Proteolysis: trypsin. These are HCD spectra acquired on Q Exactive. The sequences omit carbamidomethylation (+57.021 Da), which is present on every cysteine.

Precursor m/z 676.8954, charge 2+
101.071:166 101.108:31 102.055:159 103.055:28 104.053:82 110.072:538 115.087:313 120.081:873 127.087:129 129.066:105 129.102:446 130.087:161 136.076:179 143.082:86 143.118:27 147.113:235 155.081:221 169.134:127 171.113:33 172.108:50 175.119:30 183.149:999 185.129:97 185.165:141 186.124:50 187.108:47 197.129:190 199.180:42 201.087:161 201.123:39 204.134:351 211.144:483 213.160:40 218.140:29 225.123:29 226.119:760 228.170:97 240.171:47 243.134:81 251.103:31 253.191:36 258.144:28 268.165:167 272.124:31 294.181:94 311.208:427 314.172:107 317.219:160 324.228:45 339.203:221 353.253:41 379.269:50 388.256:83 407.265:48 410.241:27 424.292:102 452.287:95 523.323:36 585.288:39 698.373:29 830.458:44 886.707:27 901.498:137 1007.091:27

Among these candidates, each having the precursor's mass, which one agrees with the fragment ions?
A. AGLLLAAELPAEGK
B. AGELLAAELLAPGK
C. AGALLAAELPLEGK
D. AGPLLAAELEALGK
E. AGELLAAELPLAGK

Candidate D. Per candidate, the matched b and y ions number 3 for A, 3 for B, 3 for C, 11 for D and 4 for E.

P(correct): 99%
Peak assignments:
226.119: b3
129.102: y1-H2O
311.208: a4
204.134: y2
147.113: y1
339.203: b4
268.165: int GPL
101.071: a2
130.087: y1-NH3
317.219: y3
102.055: E immonium
901.498: y9
314.172: int AEL
129.066: b2
424.292: a5
452.287: b5
388.256: y4
186.124: y2-H2O
187.108: y2-NH3
324.228: int PLL
830.458: y8
523.323: b6
101.108: K immonium
272.124: int AAE